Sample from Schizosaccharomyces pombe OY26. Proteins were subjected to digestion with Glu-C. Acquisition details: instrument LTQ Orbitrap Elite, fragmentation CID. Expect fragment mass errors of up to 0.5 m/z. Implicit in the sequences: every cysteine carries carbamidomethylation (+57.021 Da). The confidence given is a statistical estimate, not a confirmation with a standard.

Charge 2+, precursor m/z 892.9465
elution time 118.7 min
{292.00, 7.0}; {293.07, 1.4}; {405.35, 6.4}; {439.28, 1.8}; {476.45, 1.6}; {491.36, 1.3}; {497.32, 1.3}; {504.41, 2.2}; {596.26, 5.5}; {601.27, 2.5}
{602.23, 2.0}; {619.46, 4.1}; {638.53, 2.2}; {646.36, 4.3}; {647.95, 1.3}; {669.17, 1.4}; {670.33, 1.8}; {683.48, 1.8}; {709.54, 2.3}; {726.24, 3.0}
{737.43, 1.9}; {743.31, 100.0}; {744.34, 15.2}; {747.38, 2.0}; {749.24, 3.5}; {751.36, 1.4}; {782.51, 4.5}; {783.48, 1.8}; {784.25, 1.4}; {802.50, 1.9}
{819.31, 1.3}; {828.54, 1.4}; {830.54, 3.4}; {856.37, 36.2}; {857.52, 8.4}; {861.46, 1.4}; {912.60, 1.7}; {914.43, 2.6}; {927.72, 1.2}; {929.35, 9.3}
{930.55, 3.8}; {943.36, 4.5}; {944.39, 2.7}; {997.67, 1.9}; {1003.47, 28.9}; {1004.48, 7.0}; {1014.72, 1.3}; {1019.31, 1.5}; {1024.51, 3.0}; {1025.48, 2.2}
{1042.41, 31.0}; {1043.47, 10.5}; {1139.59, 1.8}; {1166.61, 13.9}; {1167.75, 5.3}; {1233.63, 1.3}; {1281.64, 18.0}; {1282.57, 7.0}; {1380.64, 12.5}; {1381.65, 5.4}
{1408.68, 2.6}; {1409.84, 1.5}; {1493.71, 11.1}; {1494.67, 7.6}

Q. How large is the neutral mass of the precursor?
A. Subtract 1.00728 from the m/z and multiply the result by 2: 1783.878 Da.

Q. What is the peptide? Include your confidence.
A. YQIVDYFLPRLNDE
ID confidence: 99%

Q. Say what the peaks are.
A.
743.31: y6
856.37: y7
1042.41: b8
1003.47: y8
1281.64: y10
744.34: y6 13C
1166.61: y9
1380.64: y11
1493.71: y12
1043.47: b8 13C
929.35: b7
857.52: y7 13C
1494.67: y12 13C
292.00: b2
1004.48: y8 13C
1282.57: y10 13C
405.35: b3
1381.65: y11 13C
1167.75: y9 13C
782.51: b6
646.36: y5
619.46: b5
930.55: b7 13C
1024.51: b8-H2O
726.24: y6-NH3
1408.68: b11
601.27: b5-H2O
504.41: b4
783.48: b6 13C
1409.84: b11 13C

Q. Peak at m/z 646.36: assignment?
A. m/z 646.36 = y5; the last 5 residues (RLNDE), charge 1+.